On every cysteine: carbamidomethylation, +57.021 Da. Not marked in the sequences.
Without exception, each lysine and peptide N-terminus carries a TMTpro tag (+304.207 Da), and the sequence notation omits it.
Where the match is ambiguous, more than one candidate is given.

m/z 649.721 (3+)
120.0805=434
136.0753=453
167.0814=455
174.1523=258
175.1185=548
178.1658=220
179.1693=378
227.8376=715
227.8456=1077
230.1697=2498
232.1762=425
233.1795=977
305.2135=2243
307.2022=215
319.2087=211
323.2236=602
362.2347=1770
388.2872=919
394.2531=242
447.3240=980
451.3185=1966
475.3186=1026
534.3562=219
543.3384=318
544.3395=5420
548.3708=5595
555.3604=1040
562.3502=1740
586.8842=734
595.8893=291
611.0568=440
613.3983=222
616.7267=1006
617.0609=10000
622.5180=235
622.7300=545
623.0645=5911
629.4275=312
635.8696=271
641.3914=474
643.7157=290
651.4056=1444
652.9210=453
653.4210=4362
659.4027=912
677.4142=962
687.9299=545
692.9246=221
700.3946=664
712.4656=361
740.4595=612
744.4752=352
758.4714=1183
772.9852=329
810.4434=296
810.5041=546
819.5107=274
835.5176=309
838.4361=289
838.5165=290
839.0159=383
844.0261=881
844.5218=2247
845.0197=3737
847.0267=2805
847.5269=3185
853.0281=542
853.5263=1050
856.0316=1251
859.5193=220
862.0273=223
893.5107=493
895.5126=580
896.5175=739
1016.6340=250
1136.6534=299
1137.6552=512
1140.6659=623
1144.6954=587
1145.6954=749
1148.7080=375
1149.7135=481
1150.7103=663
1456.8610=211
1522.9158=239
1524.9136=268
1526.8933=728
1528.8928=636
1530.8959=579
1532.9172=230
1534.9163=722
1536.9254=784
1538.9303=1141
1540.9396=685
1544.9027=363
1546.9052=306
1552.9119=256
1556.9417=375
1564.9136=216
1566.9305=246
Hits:
- GLS[Phospho]PVKEPK, probability 99%
Monoisotopic mass: 1946.1424 Da; Protein match: Nuclear protein MDM1 (MDM1, Q8TC05); Residues: 240-248; Species: Homo sapiens; Neutral mass: 1946.141 Da; Residues the ladder does not order: P4-V5
Explained peaks: 305.2135 cleaved tag, 362.2347 b1, 447.3240 a2, 451.3185 y1, 475.3186 b2, 534.3562 KE-CO internal, 544.3395 b3-H3PO4, 548.3708 y2, 555.3604 y4++, 562.3502 KE internal, 586.8842 b6-H3PO4++, 595.8893 y5-H2O++, 617.0609 precursor-H3PO4+++, 629.4275 PVK internal, 635.8696 b6++, 641.3914 b4-H3PO4, 643.7157 precursor-H2O+++, 651.4056 b7-H3PO4++, 653.4210 y6++, 659.4027 y3-H2O, 677.4142 y3, 687.9299 y7-H3PO4++, 700.3946 b7++, 740.4595 b5-H3PO4, 744.4752 y8-H3PO4++, 758.4714 PVKE internal, 810.4434 a5, 838.4361 b5

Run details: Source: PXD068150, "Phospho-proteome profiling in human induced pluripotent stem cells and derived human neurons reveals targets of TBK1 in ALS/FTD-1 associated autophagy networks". Species of origin: Homo sapiens. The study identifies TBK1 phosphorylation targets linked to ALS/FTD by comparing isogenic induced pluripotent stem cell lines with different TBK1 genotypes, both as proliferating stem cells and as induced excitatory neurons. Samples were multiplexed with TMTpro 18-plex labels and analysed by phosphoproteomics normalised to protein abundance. Sample conditions: method: TMTpro 18-plex, Orbitrap HCD MS2. Cleaved with trypsin. Tandem mass spectra were obtained by HCD.